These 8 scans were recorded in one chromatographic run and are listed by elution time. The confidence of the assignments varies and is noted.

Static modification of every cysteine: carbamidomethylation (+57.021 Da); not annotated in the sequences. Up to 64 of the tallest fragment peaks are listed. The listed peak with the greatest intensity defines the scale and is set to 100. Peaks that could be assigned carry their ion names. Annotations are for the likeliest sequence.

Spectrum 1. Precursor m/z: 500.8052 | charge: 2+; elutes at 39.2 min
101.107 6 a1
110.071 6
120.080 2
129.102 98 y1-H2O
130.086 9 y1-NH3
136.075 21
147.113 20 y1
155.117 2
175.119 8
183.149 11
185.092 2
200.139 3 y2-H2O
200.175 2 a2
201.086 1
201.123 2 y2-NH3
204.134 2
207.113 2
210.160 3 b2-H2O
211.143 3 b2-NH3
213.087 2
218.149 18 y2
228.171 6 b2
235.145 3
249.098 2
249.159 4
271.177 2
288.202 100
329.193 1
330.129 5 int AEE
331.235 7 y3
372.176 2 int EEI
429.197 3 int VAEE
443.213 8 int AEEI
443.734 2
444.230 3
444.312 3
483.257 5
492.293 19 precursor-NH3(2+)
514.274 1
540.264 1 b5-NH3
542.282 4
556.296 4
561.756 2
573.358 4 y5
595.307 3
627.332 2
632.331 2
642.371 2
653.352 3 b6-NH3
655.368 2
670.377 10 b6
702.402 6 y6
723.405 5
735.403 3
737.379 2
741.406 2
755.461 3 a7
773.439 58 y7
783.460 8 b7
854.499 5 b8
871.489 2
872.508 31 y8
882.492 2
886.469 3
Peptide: KVAEEIIAK [99%]

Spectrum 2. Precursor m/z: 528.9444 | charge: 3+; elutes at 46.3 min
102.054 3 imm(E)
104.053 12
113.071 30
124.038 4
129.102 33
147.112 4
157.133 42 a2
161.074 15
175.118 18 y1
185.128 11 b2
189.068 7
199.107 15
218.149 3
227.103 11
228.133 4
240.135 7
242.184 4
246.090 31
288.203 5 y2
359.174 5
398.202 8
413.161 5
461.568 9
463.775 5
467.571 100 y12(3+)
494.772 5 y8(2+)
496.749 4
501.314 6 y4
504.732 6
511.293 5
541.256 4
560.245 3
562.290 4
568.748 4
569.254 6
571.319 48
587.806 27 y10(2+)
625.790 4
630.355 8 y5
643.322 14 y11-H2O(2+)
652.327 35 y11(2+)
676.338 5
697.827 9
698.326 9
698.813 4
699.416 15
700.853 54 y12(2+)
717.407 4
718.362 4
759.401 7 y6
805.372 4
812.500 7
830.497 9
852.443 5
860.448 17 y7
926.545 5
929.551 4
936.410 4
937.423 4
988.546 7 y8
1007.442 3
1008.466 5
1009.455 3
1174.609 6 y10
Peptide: ALPEGEKTEENVLR [99%]
Likely interfering peptide: MNIKPLADR (2+), giving 246.090 [b2], 359.174 [b3], 571.319 [y5], 699.416 [y6], 812.500 [y7], 926.545 [y8]

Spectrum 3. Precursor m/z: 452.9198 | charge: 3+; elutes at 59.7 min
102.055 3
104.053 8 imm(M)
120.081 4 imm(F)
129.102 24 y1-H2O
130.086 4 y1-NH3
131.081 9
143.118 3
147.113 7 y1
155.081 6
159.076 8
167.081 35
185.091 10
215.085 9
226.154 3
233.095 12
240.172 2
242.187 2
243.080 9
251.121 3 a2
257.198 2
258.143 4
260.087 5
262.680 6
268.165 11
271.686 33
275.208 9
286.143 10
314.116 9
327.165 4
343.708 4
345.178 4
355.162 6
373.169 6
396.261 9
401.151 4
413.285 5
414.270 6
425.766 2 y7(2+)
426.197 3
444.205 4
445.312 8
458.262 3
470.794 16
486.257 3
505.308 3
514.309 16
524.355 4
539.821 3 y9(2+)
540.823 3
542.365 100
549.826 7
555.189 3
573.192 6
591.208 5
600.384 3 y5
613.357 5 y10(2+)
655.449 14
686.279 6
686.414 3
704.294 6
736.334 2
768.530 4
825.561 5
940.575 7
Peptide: MFIDHLSPLRK [80%]; alternatively MFIDHISPLRK [10%]
The I/L forms fit the peaks equally well.

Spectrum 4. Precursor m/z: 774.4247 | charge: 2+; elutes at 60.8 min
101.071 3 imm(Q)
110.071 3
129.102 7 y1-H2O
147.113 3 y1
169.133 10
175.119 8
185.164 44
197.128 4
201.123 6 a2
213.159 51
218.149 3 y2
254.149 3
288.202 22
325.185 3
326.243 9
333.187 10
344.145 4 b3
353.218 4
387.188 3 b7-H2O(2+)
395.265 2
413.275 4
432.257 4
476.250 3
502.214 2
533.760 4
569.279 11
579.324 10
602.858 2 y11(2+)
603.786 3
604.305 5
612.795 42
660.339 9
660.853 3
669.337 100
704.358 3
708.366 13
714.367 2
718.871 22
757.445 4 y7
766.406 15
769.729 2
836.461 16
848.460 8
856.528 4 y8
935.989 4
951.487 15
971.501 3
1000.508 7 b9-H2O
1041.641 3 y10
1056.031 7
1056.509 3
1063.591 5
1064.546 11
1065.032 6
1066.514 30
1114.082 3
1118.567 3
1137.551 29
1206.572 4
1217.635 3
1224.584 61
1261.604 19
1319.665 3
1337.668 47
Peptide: LDDYGKVNIQLAAK [90%]
Likely interfering peptide: LVLSADDKEFVGTR (2+), giving 175.119 [y1], 213.159 [b2], 326.243 [b3], 333.187 [y3], 413.275 [b4], 432.257 [y4], 579.324 [y5], 708.366 [y6], 714.367 [b7], 836.461 [y7], 951.487 [y8], 971.501 [b9], 1066.514 [y9], 1118.567 [b10], 1137.551 [y10], 1217.635 [b11], 1224.584 [y11], 1337.668 [y12]

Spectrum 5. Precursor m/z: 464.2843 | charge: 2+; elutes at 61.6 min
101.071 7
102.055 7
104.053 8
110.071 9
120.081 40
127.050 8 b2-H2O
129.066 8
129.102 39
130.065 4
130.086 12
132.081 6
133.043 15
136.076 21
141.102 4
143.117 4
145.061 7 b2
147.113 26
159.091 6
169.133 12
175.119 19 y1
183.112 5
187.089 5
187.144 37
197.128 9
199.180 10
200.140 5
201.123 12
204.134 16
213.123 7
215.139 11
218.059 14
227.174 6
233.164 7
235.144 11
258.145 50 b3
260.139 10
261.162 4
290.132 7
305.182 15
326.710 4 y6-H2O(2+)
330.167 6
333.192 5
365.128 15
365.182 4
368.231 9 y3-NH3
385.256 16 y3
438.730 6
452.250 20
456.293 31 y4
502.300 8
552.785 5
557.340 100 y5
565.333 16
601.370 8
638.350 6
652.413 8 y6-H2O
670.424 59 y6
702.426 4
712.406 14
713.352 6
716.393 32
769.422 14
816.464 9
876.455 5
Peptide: SGLLTAPLR [99%]

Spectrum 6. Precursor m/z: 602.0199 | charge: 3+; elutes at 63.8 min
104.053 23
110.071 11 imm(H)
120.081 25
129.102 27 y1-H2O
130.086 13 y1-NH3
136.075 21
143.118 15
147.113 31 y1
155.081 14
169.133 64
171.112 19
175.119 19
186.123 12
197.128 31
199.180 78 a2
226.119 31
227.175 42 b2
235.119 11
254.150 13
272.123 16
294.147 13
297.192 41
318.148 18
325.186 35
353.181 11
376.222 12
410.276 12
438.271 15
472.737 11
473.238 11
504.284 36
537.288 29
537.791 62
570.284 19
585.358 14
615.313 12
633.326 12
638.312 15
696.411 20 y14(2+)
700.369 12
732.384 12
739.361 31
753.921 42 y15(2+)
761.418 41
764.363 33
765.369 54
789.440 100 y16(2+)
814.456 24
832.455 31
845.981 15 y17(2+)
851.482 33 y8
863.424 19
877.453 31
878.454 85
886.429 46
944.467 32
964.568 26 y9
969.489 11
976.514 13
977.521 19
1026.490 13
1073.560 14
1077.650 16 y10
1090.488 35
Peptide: ILADGGSIIIGSHLGRPK [90%]
Likely interfering peptide: AGPVLMEPIM(ox)K (2+), giving 226.119 [b3], 294.147 [y2], 325.186 [b4], 438.271 [b5], 504.284 [y4], 633.326 [y5], 764.363 [y6], 877.453 [y7], 976.514 [y8]

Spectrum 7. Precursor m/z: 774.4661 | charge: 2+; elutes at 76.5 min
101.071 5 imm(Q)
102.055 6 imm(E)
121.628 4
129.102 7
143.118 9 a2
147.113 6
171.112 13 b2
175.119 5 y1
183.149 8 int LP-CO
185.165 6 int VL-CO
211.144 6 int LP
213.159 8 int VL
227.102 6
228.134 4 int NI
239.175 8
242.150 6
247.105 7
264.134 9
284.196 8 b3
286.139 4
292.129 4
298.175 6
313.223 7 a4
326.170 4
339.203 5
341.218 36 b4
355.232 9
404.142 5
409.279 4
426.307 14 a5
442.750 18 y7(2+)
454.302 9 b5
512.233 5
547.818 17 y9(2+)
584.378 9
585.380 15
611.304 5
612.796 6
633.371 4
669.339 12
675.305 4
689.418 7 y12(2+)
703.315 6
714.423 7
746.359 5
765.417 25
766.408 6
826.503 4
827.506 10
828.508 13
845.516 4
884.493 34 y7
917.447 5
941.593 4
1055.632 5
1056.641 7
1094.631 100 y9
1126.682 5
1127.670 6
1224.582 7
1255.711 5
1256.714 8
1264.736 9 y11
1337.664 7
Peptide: AVLGLPIPNIKQER [90%]

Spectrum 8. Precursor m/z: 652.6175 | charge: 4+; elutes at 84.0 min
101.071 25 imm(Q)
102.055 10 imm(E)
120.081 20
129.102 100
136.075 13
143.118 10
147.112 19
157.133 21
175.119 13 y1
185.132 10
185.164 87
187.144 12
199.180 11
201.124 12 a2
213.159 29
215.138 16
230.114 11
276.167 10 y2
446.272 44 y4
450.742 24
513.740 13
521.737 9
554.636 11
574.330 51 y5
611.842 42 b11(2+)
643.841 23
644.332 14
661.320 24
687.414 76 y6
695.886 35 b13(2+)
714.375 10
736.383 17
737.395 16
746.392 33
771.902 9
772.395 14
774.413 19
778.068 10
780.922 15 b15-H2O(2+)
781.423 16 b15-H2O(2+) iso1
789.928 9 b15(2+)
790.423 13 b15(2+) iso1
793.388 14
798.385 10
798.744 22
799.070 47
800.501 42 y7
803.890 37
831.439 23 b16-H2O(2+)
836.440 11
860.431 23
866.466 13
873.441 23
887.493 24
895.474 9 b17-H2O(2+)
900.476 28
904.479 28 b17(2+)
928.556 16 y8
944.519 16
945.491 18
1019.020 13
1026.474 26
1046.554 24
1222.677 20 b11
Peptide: DLKPVEVRDAVPATSTQILQGITR [90%]
Likely interfering peptide: VLNDKFGILDGLM(ox)TTVHSTTATQK (4+), giving 147.112 [y1], 213.159 [b2], 736.383 [y7], 774.413 [b7], 873.441 [y8], 887.493 [b8]

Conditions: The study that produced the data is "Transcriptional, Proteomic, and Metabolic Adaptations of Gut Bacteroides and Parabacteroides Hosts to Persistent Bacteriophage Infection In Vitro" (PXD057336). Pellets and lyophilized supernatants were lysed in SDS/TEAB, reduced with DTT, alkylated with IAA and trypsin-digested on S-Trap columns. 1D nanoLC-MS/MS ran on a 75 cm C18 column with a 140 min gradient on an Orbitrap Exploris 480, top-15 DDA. The sample was digested using trypsin. Measured on Orbitrap Exploris 480 (HCD).